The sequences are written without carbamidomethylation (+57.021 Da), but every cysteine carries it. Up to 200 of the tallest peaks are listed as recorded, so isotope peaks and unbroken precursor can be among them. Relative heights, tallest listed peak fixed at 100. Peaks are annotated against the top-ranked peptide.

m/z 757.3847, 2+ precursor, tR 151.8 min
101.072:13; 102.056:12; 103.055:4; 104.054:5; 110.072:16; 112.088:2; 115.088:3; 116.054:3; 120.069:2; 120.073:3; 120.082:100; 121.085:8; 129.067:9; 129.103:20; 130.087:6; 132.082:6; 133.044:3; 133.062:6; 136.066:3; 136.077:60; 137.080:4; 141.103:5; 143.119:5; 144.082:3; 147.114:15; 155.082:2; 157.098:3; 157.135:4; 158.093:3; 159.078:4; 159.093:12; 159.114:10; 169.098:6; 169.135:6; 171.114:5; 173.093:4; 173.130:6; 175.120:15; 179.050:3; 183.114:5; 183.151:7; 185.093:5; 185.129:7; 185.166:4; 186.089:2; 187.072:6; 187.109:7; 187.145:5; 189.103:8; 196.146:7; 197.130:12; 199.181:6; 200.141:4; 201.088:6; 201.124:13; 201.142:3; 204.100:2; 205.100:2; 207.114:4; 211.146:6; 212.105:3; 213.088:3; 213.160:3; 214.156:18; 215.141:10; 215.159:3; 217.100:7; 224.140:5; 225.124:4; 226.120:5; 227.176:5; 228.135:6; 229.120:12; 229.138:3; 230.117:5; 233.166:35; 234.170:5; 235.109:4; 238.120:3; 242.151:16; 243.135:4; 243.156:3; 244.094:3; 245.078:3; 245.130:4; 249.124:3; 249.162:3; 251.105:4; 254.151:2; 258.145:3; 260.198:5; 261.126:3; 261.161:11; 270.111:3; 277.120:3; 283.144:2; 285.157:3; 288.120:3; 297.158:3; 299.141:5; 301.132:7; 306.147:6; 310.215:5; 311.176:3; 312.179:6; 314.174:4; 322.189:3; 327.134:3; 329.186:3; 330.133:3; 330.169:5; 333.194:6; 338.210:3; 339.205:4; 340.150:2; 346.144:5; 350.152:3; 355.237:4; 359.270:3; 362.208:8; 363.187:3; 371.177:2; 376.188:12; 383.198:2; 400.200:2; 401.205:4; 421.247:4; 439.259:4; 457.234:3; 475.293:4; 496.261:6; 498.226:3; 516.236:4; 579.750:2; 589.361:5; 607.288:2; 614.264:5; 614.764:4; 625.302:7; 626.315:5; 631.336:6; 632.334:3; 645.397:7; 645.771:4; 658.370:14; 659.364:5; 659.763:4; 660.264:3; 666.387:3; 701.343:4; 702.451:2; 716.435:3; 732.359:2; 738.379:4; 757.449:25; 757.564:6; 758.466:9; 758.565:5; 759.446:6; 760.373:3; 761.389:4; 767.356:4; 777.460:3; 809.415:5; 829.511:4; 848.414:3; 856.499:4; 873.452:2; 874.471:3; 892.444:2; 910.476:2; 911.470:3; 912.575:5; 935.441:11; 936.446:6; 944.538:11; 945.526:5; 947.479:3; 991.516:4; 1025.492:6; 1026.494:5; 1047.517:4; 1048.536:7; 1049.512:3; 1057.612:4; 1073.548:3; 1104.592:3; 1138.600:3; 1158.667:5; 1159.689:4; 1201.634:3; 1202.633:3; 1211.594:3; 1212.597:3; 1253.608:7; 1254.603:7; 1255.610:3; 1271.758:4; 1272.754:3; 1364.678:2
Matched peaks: 147.114 = y1 +K | 333.194 = y2 +W | 496.261 = y3 +Y | 625.302 = y4 +E | 738.379 = y5 +I | 809.415 = y6 +A | 910.476 = y7 +T | 1025.492 = y8 +D | 1138.600 = y9 +L | 1253.608 = y10 +D | 261.161 = b2 +FL | 376.188 = b3 +D | 129.103 = y1-H2O | 130.087 = y1-NH3 | 607.288 = y4-H2O | 892.444 = y7-H2O | 233.166 = a2 | 270.111 = internal DTA-H2O | 288.120 = internal DTA | 314.174 = internal AIE | 330.169 = internal LDT | 401.205 = internal LDTA | 457.234 = internal LDLD | 102.056 = Imm-E | 120.082 = Imm-F | 136.077 = Imm-Y | 159.093 = Imm-W | 121.085 = Imm-F iso1 | 137.080 = Imm-Y iso1 | 234.170 = a2 iso1 | 1026.494 = y8 iso1 | 1254.603 = y10 iso1 | 1255.610 = y10 iso2
Likeliest peptide: FLDLDTAIEYWK, almost certain, 99%
Mods: none
Chemical formula: C73H104N14O21
Mass error: +3.2 ppm
Intensity explained: 32%
Precursor neutral mass: 1512.755 Da
Order not shown by the fragments: F1-L2
Likely co-fragmented peptide: QIITLDLAGIISGAK [z=2] - 242.151 = b2 | 355.237 = b3 | 362.208 = y4 | 645.397 = y7 | 716.435 = y8 | 944.538 = y10 | 1271.758 = y13

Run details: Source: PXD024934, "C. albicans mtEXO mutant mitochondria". The sample originates from Candida albicans. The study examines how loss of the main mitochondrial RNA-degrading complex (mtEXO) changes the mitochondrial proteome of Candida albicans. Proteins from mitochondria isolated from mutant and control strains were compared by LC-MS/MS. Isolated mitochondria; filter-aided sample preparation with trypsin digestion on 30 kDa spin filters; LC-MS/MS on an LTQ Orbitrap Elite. Experimental condition: material: isolated mitochondria; extract: FASP trypsin digest. Proteolysis was carried out with trypsin. Setup: LTQ Orbitrap Elite, HCD.